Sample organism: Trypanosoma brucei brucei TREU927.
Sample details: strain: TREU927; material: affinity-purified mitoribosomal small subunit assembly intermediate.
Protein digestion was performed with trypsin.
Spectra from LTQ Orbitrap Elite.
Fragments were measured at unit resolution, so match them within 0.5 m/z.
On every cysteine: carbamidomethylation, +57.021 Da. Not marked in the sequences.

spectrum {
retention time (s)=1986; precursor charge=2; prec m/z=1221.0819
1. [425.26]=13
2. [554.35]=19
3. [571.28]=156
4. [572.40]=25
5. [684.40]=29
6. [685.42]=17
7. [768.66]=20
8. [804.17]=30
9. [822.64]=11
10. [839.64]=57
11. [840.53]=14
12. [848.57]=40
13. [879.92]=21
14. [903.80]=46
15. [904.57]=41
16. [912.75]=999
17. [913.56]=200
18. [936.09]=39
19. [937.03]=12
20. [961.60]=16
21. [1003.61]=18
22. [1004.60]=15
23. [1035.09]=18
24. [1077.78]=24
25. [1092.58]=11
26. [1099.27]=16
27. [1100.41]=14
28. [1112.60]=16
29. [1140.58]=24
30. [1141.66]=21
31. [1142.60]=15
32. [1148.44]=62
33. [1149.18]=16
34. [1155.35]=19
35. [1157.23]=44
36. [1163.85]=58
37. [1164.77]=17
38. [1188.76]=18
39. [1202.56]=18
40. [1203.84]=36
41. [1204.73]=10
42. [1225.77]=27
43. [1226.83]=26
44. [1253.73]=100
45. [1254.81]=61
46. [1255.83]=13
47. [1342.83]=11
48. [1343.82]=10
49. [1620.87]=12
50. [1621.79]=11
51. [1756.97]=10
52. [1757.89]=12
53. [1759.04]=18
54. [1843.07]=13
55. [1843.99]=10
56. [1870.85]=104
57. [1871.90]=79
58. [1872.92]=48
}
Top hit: DEEEDPRVEYSLSAHIPANAAK
Confidence: strong
Monoisotopic mass: 2440.1506 Da
Matched intensity: 53%
Protein: RESC1/2 CYTH-like domain-containing protein (Tb07.22O10.680, Q57XL7)
Residues: 416-437
Taxon: Trypanosoma brucei
Residues whose order the peaks leave open: E2-D5, P6-H15, P17-K22
Marked peaks:
912.75 → y17++
571.28 → y6
1870.85 → b16
1871.90 → b16 M+1
1163.85 → y21++
936.09 → b16++
684.40 → y7
572.40 → y6 M+1
685.42 → y7 M+1